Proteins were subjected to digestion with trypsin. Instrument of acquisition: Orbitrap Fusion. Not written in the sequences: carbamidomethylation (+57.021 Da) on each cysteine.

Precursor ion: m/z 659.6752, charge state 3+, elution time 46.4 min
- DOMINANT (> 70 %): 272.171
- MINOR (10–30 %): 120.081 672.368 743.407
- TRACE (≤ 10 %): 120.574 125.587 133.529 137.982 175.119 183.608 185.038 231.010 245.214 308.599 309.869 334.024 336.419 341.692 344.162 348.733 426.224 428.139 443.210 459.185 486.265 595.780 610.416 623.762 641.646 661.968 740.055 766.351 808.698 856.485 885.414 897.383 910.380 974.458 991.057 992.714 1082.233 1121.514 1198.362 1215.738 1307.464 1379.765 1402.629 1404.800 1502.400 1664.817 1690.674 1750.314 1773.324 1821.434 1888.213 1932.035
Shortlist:
1. TGNPVM(ox)STVAFLASVVDPR | probable
PTMs: oxidation on M6
Molecular formula: C86H141N23O28S
Error: +0.0 ppm
Intensity explained: 51%
Neutral mass: 1976.004 Da
Order taken from the database: T1-A10, S14-V15, V16-D17
Fragment annotation: 175.119 y1 | 272.171 y2 | 486.265 y4 | 672.368 y6 | 743.407 y7 | 856.485 y8 | 974.458 b10 | 1121.514 b11 | 885.414 b9-H2O | 344.162 PVM(ox) internal | 120.081 Imm-F